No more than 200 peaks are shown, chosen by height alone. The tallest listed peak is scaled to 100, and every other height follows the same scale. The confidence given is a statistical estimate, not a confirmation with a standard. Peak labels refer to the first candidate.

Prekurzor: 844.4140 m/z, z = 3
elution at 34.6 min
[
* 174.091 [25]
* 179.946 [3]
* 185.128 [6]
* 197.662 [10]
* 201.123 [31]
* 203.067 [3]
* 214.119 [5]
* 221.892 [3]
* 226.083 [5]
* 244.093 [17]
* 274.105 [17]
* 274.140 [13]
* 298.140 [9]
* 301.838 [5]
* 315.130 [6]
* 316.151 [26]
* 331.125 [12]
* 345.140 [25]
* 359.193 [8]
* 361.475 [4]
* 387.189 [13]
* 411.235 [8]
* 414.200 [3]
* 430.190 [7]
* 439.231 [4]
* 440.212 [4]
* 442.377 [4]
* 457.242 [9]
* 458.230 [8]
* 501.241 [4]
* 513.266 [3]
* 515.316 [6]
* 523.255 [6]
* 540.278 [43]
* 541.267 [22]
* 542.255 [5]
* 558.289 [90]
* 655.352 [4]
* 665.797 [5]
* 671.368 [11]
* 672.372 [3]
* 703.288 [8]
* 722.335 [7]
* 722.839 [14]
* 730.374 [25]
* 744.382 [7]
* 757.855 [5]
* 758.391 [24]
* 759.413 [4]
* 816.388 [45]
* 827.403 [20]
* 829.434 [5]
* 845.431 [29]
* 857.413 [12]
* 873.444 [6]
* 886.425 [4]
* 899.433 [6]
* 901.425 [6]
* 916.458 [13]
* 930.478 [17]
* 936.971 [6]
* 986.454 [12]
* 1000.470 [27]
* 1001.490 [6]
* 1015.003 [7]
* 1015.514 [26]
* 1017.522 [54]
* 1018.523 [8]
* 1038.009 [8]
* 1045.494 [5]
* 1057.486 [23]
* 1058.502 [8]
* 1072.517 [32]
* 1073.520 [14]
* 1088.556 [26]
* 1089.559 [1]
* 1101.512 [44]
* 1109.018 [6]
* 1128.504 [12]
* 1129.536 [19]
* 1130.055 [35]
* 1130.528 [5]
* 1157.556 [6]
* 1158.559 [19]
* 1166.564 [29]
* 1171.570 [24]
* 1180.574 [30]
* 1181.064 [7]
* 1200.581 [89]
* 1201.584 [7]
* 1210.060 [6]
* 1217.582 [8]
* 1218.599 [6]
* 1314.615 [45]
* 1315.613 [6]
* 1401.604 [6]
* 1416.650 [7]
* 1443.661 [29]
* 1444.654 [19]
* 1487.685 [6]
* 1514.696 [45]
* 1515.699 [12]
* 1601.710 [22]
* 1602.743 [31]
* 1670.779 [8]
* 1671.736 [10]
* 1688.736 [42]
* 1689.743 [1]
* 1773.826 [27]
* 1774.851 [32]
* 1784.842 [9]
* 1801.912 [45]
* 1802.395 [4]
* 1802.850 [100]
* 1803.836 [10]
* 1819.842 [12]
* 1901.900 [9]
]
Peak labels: a2+ (174.091); y4-H2O+ (457.242); y4-NH3+ (458.230); b17-NH3++ (827.403); y20++ (916.458); y11-NH3+ (1000.470); y11+ (1017.522); y11+ isotope (1018.523); b24++ (1072.517); y12+ (1088.556); y12+ isotope (1089.559); b25++ (1129.536); y13-H2O+ (1157.556); y13-NH3+ (1158.559); y26-NH3++ (1200.581); b15+ (1443.661); b15+ isotope (1444.654); b16+ (1514.696); b16+ isotope (1515.699); b17+ (1670.779); y19+ (1774.851); b19+ (1784.842)
First choice: NSSQVSPGQPSLSSSARGGAGGSSNVR
Estimated confidence: strong, 85%
Alternatives: none of these [very weak, 15%]
Modifications: none
Chemical formula: C99H167N37O41
Precursor mass error: +3.2 ppm
Bond coverage: 8 of 26
Protein: Uncharacterized protein (SMACR_06268, A0A8S8ZHL9)
Location: 415-441
Neutral mass: 2530.220 Da

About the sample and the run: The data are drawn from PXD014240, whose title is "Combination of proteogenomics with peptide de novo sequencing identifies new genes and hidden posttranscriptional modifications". The material is from Sordaria macrospora. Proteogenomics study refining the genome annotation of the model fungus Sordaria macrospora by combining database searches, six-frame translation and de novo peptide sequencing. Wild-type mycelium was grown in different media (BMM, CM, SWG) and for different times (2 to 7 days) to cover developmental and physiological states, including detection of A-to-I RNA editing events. Sample conditions: strain: R19027 (wild type); genotype: wild type; genome: PRJNA391581; material: mycelium; time: 7 days; medium: BMM liquid medium; method: trypsin digestion, pH 8. Proteins were cut into peptides with trypsin.